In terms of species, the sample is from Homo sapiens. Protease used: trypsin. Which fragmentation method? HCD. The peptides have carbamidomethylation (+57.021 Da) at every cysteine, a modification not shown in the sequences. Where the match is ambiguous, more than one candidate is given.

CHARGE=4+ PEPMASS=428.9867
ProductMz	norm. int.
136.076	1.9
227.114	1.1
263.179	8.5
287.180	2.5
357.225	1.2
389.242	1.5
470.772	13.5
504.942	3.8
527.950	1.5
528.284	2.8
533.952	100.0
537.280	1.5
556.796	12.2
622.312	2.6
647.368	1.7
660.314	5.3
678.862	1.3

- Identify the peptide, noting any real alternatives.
  - ISRLMGDYLLRGYR [99%]

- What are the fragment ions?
  Imm-Y = 136.076; b3 = 357.225; y6^2 = 389.242; y7^2 = 470.772; y12^3 = 504.942; y8^2 = 528.284; y13^3 = 533.952; y9^2 = 556.796; y10^2 = 622.312; y5-17 = 647.368; y11^2 = 678.862

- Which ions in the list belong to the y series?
  y6, y7, y8, y9, y10, y11, y12 and y13.

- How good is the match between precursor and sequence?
  Theoretical m/z = 428.9871, thus error = -0.9 ppm.